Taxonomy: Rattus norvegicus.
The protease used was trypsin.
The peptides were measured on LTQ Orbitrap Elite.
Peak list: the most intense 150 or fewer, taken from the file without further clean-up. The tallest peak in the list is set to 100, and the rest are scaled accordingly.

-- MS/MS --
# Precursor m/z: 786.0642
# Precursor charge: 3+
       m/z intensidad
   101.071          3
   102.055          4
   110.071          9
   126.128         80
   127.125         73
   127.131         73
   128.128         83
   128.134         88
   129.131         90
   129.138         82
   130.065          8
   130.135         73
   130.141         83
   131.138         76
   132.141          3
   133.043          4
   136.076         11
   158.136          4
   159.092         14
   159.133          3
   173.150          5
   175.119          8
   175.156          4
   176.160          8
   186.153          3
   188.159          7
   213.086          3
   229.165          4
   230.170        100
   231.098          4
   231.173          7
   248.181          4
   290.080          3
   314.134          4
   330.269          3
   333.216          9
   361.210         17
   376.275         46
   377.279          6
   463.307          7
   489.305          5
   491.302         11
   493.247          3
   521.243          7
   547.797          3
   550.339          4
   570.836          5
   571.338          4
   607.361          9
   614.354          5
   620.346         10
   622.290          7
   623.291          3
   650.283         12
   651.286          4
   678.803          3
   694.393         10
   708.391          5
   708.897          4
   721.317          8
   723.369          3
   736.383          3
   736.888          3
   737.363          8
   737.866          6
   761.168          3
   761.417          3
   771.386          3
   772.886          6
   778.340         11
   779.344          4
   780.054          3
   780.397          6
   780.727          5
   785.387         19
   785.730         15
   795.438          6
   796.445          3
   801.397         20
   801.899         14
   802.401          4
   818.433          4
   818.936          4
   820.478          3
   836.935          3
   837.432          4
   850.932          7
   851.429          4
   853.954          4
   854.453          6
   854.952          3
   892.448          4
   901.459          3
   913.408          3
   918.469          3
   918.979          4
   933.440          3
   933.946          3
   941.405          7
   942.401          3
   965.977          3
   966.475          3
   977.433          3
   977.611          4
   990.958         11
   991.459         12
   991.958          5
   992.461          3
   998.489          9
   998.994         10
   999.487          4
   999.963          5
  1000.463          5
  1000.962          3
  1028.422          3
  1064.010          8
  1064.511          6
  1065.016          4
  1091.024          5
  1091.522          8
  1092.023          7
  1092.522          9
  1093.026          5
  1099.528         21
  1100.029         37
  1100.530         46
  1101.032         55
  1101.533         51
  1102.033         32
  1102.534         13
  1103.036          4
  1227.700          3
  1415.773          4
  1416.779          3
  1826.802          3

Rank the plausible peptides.
1. [TMT6plex]-MC[Carbamidomethyl]EAGYSTSYK[TMT6plex]EDK[TMT6plex] (0.99)

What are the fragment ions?
376.275: y1
491.302: y2
620.346: y3
977.611: y4
489.305: y4++
570.836: y5++
1227.700: y6
614.354: y6++
1415.773: y8
708.391: y8++
818.433: y10++
853.954: y11++
918.469: y12++
998.489: y13++
361.210: b1
521.243: b2
650.283: b3
721.317: b4
778.340: b5
941.405: b6
933.440: b12++
990.958: b13++
333.216: a1
493.247: a2
622.290: a3
913.408: a6
780.054: parent-H2O+++
780.397: parent-NH3+++
102.055: imm. E
133.043: imm. C(cam)
136.076: imm. Y
230.170: intact tag
126.128: reporter
127.125: reporter
127.131: reporter
128.128: reporter
128.134: reporter
129.131: reporter
129.138: reporter
130.135: reporter
130.141: reporter
131.138: reporter
132.141: reporter isotope
231.173: intact tag isotope
377.279: y1 isotope
571.338: y5++ isotope
623.291: a3 isotope
651.286: b3 isotope
708.897: y8++ isotope
779.344: b5 isotope
780.727: parent-NH3+++ isotope
818.936: y10++ isotope
854.453: y11++ isotope
854.952: y11++ 2nd isotope
918.979: y12++ isotope
933.946: b12++ isotope
942.401: b6 isotope
991.459: b13++ isotope
991.958: b13++ 2nd isotope
992.461: b13++ 3rd isotope
998.994: y13++ isotope
999.487: y13++ 2nd isotope
1416.779: y8 isotope

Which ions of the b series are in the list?
b1, b2, b3, b4, b5, b6, b12 and b13.

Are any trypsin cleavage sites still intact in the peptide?
Cleavage did not occur after K11; the total is 1.

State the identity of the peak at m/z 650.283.
The ion observed at m/z 650.283 is b3. It represents the first 3 residues (MCE), charge 1+.